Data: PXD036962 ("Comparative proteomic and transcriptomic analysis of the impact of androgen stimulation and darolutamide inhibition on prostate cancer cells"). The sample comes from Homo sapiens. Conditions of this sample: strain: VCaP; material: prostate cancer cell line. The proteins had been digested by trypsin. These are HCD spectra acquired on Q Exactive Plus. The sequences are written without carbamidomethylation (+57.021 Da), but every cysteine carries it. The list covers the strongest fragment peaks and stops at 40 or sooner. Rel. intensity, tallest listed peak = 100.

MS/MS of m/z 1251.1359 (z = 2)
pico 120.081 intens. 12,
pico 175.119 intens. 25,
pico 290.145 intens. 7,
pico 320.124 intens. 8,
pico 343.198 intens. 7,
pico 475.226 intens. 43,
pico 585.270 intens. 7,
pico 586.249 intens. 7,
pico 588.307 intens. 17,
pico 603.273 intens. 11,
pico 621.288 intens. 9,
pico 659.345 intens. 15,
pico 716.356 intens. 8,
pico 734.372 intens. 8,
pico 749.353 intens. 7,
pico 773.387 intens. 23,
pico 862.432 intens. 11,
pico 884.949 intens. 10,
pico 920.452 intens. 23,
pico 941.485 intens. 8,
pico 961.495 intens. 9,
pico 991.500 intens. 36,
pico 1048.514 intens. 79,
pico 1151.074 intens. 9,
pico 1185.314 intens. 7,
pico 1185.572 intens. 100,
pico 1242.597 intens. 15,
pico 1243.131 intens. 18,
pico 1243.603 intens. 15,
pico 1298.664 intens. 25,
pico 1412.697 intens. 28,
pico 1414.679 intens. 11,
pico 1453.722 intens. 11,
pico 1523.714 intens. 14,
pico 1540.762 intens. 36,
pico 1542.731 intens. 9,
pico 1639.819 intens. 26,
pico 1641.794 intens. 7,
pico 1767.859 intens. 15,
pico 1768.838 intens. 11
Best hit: LSFGDTLQVQNIHGAFNALGGADR (confidence 99%)
Theoretical neutral mass: 2500.2459 Da
Error: +4.5 ppm
Matched intensity: 84%
Bonds covered: 17 of 23
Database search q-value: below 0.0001
Protein match: Endoplasmic reticulum-Golgi intermediate compartment protein 1 (ERGIC1, Q969X5)
Position in protein: 153-176
Organism: Homo sapiens
Precursor neutral mass: 2500.257 Da
Peak assignments:
* 120.08 = immonium F
* 175.12 = y1+
* 290.15 = y2+
* 320.12 = int. FGD
* 343.20 = int. TLQ
* 475.23 = y5+
* 588.31 = y6+
* 603.27 = b6-H2O+
* 621.29 = b6+
* 659.35 = y7+
* 716.36 = b7-H2O+
* 734.37 = b7+
* 773.39 = y8+
* 862.43 = b8+
* 920.45 = y9+
* 961.50 = b9+
* 991.50 = y10+
* 1048.51 = y11+
* 1151.07 = y22++
* 1185.57 = y12+
* 1242.60 = precursor-NH3++
* 1298.66 = y13+
* 1412.70 = y14+
* 1453.72 = b13+
* 1523.71 = y15-NH3+
* 1540.76 = y15+
* 1639.82 = y16+
* 1767.86 = y17+